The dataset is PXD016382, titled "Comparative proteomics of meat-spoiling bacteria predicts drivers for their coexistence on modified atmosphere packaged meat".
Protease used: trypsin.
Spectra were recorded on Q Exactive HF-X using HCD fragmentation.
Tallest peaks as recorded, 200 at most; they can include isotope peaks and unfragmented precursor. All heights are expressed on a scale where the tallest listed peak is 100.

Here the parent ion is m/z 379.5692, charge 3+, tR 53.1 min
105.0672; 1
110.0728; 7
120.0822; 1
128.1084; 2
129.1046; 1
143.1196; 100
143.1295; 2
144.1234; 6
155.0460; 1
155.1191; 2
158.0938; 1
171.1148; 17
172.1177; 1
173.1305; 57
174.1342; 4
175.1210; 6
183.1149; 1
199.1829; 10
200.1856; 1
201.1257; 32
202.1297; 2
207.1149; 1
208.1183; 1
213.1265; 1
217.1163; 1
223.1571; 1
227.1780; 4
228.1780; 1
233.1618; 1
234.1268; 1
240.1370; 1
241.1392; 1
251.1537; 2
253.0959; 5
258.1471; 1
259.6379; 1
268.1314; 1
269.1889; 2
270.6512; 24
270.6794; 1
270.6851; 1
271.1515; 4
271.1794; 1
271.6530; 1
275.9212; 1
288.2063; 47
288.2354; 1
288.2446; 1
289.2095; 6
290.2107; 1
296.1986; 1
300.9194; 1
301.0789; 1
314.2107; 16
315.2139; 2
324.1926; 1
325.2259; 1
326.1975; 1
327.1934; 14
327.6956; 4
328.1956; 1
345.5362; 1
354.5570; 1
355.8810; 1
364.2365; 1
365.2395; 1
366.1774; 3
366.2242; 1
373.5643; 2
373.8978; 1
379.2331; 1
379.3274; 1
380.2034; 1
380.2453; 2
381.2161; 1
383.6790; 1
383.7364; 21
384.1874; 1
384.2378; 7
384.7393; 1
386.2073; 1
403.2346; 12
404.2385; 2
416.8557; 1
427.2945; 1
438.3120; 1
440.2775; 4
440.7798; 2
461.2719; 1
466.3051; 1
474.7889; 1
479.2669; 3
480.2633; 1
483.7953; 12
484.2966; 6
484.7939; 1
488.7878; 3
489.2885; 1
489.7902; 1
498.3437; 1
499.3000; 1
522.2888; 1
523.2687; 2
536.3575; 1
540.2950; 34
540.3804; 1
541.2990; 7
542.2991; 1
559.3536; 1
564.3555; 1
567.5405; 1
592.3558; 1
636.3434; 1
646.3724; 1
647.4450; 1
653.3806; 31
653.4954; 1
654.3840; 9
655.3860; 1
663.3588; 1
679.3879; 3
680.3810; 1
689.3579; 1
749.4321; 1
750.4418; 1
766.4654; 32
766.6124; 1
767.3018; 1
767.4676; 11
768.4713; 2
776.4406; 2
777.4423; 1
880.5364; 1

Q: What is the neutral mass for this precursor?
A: That works out to 1135.686 Da: (m/z − 1.00728) × 3.

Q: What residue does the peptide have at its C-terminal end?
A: Arginine (R).

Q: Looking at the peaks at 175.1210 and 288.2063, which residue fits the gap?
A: The gap is 113.0853, which matches leucine or isoleucine (L/I), residue mass 113.0841.

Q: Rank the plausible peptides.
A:
- GLSILLHDLR, very high, 99%

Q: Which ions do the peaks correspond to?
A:
H immonium: 110.0728
a2: 143.1196
a2 isotope: 144.1234
y1-NH3: 158.0938
b2: 171.1148
b2 isotope: 172.1177
internal LS-CO: 173.1305
internal LS-CO isotope: 174.1342
y1: 175.1210
internal LS-H2O: 183.1149
internal IL-CO: 199.1829
internal IL-CO isotope: 200.1856
internal LS: 201.1257
internal LS isotope: 202.1297
internal LH-CO: 223.1571
internal IL: 227.1780
b3-H2O: 240.1370
b3-H2O isotope: 241.1392
internal LH: 251.1537
internal HD: 253.0959
b3: 258.1471
y4++: 270.6512
y4++ isotope: 271.1515
y2-NH3: 271.1794
y4++ 2nd isotope: 271.6530
y2: 288.2063
y2 isotope: 289.2095
y2 2nd isotope: 290.2107
internal LSI-H2O: 296.1986
internal LSI: 314.2107
internal LSI isotope: 315.2139
y5++: 327.1934
y5++ isotope: 327.6956
y5++ 2nd isotope: 328.1956
internal LLH: 364.2365
internal LLH isotope: 365.2395
prec-H2O+++: 373.5643
prec-H2O+++ isotope: 373.8978
y6++: 383.7364
y6++ isotope: 384.2378
y6++ 2nd isotope: 384.7393
y3-NH3: 386.2073
y3: 403.2346
y3 isotope: 404.2385
internal LSIL: 427.2945
y7++: 440.2775
y7++ isotope: 440.7798
b5-H2O: 466.3051
y8-H2O++: 474.7889
internal LLHD: 479.2669
y8++: 483.7953
y8++ isotope: 484.2966
y8++ 2nd isotope: 484.7939
y4-H2O: 522.2888
y4-NH3: 523.2687
y4: 540.2950
y4 isotope: 541.2990
y4 2nd isotope: 542.2991
y5: 653.3806
y5 isotope: 654.3840
y5 2nd isotope: 655.3860
y6-NH3: 749.4321
y6-NH3 isotope: 750.4418
y6: 766.4654
y6 isotope: 767.4676
y6 2nd isotope: 768.4713

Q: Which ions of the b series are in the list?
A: b2 and b3.

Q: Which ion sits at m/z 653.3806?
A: m/z 653.3806 corresponds to y5, i.e. the last 5 residues (LHDLR), charge 1+.